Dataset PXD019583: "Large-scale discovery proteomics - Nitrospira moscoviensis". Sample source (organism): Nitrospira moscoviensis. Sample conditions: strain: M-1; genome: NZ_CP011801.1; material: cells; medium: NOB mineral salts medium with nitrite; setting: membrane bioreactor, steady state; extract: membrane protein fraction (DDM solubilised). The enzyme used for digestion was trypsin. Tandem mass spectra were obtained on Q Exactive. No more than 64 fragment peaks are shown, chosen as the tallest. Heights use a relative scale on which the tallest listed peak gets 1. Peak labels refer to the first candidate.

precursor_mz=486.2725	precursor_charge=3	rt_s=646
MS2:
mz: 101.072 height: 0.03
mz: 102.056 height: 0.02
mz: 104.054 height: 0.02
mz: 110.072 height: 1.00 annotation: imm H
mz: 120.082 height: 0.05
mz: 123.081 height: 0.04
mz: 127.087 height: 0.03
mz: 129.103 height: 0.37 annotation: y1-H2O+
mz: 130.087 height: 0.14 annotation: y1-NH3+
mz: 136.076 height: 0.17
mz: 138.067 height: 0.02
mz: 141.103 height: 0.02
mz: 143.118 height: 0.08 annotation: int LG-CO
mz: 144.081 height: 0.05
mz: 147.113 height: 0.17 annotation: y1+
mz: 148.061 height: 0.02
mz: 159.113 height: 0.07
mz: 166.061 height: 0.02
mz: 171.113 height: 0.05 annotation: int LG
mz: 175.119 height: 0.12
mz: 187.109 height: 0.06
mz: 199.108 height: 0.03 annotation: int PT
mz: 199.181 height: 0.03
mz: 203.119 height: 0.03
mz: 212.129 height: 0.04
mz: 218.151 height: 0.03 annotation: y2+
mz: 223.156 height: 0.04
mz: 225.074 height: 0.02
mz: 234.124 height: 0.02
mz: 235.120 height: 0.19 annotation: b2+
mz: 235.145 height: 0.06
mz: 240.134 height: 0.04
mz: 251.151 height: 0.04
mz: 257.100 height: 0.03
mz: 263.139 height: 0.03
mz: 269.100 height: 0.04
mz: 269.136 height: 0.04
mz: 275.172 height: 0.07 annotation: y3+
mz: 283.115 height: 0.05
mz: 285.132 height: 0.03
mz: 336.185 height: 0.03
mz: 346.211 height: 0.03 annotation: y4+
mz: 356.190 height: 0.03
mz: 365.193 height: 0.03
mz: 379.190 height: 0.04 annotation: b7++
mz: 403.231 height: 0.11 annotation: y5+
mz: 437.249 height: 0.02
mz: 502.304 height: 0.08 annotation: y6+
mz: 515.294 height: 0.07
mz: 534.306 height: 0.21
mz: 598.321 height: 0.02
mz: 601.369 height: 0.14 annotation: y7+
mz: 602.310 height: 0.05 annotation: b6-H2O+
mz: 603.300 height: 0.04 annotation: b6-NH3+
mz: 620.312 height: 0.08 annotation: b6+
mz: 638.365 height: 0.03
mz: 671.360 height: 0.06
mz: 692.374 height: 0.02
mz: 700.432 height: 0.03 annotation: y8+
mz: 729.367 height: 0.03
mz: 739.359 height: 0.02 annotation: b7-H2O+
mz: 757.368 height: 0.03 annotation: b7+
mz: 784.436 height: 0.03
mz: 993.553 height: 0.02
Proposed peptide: HPTLGNHVVVGAGAK
Chance of being right: 99%
Could also be: none in contention
Mods: none
Elemental formula: C64H105N21O18
Calculated monoisotopic mass: 1455.7946 Da
Precursor error: +0.7 ppm
Explained intensity: 60%
Cleavages seen: 10 of 14
Protein match: Serine acetyltransferase (cysE, A0A0K2GG70)
Location: 117-131